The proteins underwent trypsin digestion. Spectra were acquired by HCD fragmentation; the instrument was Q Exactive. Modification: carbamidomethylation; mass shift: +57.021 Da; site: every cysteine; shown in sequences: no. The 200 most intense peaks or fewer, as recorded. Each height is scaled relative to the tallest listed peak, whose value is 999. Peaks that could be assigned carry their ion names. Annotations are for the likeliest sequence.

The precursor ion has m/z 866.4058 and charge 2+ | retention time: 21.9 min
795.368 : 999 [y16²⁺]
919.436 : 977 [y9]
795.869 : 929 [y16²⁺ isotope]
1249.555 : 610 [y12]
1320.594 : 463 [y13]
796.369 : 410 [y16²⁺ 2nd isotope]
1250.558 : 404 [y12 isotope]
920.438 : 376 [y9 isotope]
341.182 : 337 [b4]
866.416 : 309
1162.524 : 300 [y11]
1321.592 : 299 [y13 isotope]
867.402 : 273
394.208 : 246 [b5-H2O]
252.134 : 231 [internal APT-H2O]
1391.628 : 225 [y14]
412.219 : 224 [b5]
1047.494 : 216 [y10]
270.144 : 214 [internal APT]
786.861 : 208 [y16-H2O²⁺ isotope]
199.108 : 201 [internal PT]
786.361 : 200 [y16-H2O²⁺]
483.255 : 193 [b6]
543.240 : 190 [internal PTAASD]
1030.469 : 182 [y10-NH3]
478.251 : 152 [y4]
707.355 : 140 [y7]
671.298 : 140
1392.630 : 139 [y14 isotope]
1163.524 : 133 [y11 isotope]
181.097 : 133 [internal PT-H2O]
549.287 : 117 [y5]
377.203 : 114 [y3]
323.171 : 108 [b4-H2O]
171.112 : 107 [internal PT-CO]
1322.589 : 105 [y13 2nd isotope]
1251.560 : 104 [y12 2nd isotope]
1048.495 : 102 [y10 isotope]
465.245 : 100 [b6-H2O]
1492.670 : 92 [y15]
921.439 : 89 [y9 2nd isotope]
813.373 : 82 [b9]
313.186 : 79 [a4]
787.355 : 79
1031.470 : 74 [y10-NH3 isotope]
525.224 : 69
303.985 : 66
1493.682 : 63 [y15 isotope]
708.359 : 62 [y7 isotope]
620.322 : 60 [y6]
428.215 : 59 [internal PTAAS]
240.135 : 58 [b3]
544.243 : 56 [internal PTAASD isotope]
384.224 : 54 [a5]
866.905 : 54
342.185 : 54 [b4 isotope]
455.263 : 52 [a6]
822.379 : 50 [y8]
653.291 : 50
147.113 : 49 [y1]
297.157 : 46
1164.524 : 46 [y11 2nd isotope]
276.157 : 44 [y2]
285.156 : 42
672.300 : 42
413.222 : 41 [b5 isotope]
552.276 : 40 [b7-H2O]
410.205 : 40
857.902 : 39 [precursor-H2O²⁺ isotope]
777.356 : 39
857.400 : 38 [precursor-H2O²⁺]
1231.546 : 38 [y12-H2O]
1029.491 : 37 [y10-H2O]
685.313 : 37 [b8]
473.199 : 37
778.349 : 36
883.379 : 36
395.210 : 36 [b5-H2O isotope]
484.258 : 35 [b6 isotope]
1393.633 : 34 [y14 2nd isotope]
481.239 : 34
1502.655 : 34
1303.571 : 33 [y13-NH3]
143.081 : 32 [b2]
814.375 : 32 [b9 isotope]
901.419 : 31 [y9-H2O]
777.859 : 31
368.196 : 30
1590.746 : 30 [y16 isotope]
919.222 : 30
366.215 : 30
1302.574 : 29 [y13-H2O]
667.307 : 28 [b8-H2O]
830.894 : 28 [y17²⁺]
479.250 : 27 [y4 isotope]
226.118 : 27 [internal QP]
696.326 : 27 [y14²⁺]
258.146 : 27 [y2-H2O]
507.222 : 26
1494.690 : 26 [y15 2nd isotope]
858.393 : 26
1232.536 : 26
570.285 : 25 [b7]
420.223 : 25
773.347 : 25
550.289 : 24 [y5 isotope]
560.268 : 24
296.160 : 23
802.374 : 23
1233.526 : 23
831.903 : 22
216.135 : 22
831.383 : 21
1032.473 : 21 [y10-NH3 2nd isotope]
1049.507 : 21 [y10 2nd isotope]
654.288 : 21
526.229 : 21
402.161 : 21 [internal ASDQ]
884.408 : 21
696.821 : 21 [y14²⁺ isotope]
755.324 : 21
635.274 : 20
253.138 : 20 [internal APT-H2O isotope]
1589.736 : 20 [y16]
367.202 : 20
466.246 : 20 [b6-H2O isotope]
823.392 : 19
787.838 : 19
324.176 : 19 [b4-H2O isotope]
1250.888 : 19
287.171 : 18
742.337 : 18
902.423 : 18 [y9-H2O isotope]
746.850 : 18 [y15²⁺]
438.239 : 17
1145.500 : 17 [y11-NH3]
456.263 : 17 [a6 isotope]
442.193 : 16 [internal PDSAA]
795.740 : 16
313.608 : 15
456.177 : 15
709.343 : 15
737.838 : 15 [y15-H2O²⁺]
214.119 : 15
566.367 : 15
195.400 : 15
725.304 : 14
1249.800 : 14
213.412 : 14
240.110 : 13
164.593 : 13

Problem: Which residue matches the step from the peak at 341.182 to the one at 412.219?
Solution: Taking the difference yields 71.037, in agreement with alanine (A), residue mass 71.037.

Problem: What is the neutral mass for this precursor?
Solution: 1730.797 Da, obtained as 2 × (m/z − 1.00728).

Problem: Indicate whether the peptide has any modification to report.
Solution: Negative.

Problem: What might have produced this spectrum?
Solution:
* AAPTAASDQPDSAATTEK (very high, 99%)

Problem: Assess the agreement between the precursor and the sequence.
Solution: Theoretical m/z 866.4052; mass error +0.7 ppm.